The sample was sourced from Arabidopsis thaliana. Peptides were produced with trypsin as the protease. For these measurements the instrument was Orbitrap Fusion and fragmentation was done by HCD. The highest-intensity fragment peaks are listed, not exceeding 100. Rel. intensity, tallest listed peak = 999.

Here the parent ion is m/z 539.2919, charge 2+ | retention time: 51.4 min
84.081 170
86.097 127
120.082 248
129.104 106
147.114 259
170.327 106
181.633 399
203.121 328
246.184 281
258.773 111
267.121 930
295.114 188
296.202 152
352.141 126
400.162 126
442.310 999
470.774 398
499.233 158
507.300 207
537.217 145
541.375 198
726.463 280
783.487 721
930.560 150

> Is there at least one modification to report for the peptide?
Yes. What should be reported: oxidation on M1.

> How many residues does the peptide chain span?
Residues: 10.

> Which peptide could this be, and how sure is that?
M(+15.99)FGGQVPVVK
Match confidence: almost certain, 99%

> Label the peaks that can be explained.
442.310 y4
267.121 a2
783.487 y8
246.184 y2
726.463 y7
147.114 y1
120.082 Imm-F
507.300 parent-64^2
541.375 y5
295.114 b2
84.081 Imm-K-17
296.202 int. VPV
930.560 y9
537.217 b5
352.141 b3
129.104 y1-18

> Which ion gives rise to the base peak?
m/z 442.310 = y4; the last 4 residues (PVVK), charge 1+.

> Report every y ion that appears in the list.
y1, y2, y4, y5, y7, y8 and y9.

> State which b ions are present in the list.
b2, b3 and b5.